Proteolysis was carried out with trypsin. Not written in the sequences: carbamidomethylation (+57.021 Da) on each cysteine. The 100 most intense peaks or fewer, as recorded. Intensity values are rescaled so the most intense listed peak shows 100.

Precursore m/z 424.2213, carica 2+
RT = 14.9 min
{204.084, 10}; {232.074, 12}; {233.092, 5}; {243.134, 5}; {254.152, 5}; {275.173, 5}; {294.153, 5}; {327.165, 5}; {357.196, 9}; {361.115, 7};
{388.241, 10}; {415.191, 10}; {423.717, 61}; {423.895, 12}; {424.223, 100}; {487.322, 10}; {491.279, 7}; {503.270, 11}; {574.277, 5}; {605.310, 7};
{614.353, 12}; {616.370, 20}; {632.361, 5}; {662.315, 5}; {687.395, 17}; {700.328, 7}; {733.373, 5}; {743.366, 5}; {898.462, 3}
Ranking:
1. CAEVIGAK 90%
Monoisotopic mass: 846.4269 Da | Intensity explained: 50% | Bonds covered: 5 of 7 | Measured neutral mass: 846.428 Da
Ion assignments: a2 = 204.084, b2 = 232.074, y3 = 275.173, b3 = 361.115, y4 = 388.241, prec^2 = 424.223, y5 = 487.322, y6 = 616.370, y7 = 687.395